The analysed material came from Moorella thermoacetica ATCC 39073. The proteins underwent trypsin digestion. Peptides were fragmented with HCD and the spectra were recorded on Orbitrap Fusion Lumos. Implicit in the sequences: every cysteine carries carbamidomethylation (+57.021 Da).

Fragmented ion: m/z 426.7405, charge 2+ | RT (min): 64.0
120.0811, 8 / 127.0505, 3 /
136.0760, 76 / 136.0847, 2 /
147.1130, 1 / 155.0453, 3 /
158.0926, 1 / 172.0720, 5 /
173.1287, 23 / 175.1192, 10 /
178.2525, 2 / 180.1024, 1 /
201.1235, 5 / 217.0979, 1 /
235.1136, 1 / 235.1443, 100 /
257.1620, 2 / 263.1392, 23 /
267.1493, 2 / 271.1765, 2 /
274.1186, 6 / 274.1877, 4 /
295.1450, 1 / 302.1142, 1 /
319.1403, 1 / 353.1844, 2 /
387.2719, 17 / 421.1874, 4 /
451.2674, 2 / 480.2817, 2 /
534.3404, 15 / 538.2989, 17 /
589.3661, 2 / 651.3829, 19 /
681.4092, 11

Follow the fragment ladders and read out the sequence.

The precursor ion (m/z 426.7405, charge 2+) has a neutral mass of 851.466 Da.

y series (read from the C-terminus; start 19.018, water plus a proton):
y1 175.1192: +156.1014 = R
y2 274.1877: +99.0685 = V
y3 387.2719: +113.0842 = L/I
y4 534.3404: +147.0685 = F
y5 681.4092: +147.0688 = F
Whole peptide (MH+) minus the last y ion: 171.06 = a gap consistent with G + N

The b-ion series, read from the N-terminus, with a start of 1.007 (one proton):
b2 172.0720: +171.0647 = a gap consistent with G + N
b3 319.1403: +147.0683 = F

From these steps alone: <171.0647>FFLVR. L stands for leucine or isoleucine, which have the same mass.

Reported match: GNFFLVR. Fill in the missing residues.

- GN: calculated 171.064, observed 171.0647
Its calculated mass is 851.465 Da, and the precursor gives 851.466.

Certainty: confident
Peaks accounted for: 120.0811 = imm(F), 155.0453 = b2-NH3, 158.0926 = y1-NH3, 172.0720 = b2, 175.1192 = y1, 257.1620 = y2-NH3, 274.1877 = y2, 302.1142 = b3-NH3, 319.1403 = b3, 387.2719 = y3, 534.3404 = y4, 681.4092 = y5